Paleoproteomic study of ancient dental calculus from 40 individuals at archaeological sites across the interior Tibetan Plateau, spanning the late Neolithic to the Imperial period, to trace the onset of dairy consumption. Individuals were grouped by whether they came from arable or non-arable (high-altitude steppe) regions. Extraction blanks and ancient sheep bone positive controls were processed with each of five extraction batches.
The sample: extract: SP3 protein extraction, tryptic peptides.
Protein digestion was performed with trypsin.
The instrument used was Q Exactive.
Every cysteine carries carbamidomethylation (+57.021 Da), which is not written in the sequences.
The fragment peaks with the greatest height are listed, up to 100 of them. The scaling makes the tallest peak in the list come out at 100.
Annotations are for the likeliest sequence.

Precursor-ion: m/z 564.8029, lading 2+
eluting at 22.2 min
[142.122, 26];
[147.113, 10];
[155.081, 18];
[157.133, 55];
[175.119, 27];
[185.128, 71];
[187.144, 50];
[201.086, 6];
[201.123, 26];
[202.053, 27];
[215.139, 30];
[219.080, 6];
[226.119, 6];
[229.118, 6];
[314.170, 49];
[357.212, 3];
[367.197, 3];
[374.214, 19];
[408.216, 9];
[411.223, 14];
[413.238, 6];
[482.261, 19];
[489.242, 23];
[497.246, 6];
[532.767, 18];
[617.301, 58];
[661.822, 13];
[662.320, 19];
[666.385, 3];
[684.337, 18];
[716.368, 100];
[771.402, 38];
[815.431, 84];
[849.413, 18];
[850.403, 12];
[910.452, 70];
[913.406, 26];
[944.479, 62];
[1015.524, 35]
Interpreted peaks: 157.133 a2; 175.119 y1; 185.128 b2; 201.086 internal-AQ(deam); 201.123 internal-Q(deam)V-CO; 229.118 internal-Q(deam)V; 314.170 b3; 374.214 y3; 413.238 b4; 489.242 y4; 617.301 y5; 716.368 y6; 815.431 y7; 944.479 y8; 1015.524 y9
Proposed peptide: IAQ(deam)VVQDQAR - confident
Calculated monoisotopic mass: 1127.5935 Da; Mass error: -2.0 ppm; Matched intensity: 58%; Bond coverage: 8 of 9; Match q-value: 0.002; Residues the ladder does not order: Q8-A9